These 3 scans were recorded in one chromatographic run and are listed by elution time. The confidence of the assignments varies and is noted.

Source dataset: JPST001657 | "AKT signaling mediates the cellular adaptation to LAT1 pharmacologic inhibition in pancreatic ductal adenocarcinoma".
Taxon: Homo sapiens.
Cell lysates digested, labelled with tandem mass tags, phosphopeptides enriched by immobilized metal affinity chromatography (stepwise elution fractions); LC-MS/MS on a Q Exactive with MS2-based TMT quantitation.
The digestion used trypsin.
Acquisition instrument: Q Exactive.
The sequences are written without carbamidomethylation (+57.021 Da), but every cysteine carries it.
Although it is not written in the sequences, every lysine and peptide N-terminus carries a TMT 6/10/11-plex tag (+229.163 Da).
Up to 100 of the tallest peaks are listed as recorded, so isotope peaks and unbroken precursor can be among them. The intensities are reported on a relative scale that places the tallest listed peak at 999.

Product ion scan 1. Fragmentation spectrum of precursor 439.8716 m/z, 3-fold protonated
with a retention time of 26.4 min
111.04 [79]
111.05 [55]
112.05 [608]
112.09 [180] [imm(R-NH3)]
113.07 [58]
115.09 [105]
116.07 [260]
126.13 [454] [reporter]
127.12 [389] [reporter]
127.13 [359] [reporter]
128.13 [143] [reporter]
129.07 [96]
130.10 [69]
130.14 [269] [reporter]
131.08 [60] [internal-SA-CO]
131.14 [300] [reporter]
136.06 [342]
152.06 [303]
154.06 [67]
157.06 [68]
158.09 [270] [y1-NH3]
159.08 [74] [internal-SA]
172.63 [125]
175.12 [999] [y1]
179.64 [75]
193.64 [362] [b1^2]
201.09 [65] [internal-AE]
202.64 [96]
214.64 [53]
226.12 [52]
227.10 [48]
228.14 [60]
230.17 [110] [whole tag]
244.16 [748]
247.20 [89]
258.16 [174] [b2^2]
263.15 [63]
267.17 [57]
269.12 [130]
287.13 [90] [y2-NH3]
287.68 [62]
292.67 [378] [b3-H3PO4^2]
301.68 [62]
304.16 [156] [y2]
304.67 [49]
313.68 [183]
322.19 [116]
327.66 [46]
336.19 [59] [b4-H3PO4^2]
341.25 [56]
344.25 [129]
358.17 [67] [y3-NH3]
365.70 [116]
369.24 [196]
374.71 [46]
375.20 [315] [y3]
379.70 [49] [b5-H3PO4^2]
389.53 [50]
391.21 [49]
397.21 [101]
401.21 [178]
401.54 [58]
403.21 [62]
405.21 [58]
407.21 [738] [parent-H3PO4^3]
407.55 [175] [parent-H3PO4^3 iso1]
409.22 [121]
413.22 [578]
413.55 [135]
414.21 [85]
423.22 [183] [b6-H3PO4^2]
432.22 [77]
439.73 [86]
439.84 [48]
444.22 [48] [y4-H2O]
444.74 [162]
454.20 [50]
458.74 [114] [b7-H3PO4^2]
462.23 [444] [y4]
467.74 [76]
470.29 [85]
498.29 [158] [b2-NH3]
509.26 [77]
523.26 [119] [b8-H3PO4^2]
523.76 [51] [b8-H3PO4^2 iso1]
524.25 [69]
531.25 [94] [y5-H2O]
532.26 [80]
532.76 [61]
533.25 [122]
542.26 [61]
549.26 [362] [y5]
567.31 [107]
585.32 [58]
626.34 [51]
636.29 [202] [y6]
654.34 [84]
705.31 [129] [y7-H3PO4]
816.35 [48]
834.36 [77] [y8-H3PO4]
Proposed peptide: RES[+79.9663]SSSAER, probability 0.95; alternatively RESS[+79.9663]SSAER, probability 0.05
The site of the modification is ambiguous.

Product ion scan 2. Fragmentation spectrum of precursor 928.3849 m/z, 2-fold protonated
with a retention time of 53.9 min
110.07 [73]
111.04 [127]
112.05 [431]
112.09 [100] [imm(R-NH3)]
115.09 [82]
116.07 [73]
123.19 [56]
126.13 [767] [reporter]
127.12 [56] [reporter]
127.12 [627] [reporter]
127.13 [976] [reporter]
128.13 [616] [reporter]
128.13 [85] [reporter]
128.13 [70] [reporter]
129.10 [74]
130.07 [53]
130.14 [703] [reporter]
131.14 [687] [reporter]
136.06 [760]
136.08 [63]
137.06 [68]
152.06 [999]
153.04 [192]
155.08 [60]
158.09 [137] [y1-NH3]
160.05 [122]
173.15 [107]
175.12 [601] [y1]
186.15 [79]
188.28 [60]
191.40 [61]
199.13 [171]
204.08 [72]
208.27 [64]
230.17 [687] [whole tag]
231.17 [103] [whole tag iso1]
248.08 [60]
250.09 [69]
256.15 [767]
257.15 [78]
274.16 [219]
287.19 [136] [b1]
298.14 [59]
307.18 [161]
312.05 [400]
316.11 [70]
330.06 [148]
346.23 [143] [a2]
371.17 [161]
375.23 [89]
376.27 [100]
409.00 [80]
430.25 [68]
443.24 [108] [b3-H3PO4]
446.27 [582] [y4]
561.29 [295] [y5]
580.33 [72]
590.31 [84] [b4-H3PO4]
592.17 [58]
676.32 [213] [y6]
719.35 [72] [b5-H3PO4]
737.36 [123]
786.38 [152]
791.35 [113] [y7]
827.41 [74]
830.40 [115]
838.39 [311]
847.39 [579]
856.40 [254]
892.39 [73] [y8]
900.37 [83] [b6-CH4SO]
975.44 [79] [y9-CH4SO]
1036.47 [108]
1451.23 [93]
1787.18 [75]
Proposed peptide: GSS[+79.9663]FEM[+15.9949]TDDDSAIR, probability 0.60; alternatively GS[+79.9663]SFEM[+15.9949]TDDDSAIR, probability 0.30; alternatively GSSFEM[+15.9949]T[+79.9663]DDDSAIR, probability 0.10
The site of the modification is ambiguous.

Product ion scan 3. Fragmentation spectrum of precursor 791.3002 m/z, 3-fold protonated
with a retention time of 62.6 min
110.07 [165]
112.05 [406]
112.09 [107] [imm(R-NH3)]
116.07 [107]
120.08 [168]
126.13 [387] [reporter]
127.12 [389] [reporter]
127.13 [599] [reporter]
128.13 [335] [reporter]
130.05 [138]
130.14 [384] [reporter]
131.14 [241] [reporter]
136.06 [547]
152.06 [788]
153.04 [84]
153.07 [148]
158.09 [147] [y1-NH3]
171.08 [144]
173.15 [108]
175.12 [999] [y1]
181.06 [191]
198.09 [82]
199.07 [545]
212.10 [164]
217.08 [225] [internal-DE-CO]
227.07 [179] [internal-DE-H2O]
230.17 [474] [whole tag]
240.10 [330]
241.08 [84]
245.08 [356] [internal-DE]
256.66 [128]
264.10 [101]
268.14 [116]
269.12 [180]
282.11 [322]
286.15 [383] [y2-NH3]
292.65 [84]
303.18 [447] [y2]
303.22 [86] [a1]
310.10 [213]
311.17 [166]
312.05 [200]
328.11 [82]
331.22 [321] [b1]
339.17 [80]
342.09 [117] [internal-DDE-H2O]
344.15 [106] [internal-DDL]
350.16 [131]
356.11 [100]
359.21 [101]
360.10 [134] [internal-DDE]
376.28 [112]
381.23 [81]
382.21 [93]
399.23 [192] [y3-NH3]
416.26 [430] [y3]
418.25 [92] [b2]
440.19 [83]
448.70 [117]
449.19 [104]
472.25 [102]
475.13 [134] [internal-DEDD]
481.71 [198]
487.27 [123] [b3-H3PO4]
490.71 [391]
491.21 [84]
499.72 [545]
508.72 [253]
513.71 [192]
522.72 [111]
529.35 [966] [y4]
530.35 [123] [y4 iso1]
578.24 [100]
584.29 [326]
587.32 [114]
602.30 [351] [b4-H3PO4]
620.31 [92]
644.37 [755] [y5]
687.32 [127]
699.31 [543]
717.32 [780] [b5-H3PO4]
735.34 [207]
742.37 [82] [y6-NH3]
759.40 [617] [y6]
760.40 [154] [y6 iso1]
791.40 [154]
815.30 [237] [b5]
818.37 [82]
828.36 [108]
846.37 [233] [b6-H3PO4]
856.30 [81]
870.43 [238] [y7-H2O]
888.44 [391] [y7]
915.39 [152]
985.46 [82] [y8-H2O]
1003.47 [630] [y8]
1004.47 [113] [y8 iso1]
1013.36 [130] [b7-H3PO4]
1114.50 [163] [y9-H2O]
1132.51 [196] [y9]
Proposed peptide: TSS[+79.9663]DDES[+79.9663]EEDEDDLLQR, probability 0.95; alternatively TS[+79.9663]SDDES[+79.9663]EEDEDDLLQR, probability 0.05
The site of the modification is ambiguous.